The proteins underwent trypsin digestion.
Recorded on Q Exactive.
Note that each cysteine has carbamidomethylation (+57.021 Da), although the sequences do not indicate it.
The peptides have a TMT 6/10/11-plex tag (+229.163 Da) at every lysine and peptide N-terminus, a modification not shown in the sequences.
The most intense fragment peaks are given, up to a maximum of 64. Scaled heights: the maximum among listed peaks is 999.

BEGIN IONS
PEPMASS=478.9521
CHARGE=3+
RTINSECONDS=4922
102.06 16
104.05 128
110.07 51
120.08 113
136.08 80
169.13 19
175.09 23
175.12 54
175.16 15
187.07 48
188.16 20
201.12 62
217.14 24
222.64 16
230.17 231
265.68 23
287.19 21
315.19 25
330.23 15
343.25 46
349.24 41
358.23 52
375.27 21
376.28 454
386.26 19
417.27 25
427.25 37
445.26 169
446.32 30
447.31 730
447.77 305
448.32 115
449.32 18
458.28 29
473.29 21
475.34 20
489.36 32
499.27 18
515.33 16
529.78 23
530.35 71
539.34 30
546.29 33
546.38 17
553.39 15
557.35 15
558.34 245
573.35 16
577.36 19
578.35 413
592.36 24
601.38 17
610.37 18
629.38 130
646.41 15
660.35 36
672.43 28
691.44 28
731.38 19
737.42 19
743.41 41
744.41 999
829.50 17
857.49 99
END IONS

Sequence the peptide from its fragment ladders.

Charge 3+ and m/z 478.9521 put the neutral mass of the precursor at 1433.834 Da.

y series from the C-terminal end, starting value H2O + H+ (19.018):
y1 376.28: +357.26 = K(+229.16)
y2 447.31: +71.03 = A
y3 578.35: +131.04 = M
y4 691.44: +113.09 = L/I
Beyond the last y ion, up to the whole peptide (MH+): 743.40 = an unresolved gap

The b series goes from the N-terminus, and its starting value is a proton (1.007):
b1 287.19: +286.18 = G with the terminal +229.16
b2 358.23: +71.04 = A
b3 445.26: +87.03 = S
b4 558.34: +113.08 = L/I
b5 629.38: +71.04 = A
b6 744.41: +115.03 = D
b7 857.49: +113.08 = L/I
Delta mass, final b ion to full peptide (MH+ minus water): 559.34 = an unresolved gap

Sequence matched: GASLADIMAK (theoretical mass 1433.832 Da). The mass differences alone cannot distinguish L from I.

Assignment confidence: firm
Fragment assignments:
104.05 M immonium
187.07 internal-AD
201.12 internal-SL
230.17 cleaved tag
287.19 b1
330.23 a2
358.23 b2
376.28 y1
417.27 a3
427.25 b3-H2O
445.26 b3
447.31 y2
530.35 a4
558.34 b4
578.35 y3
629.38 b5
691.44 y4
744.41 b6
829.50 a7
857.49 b7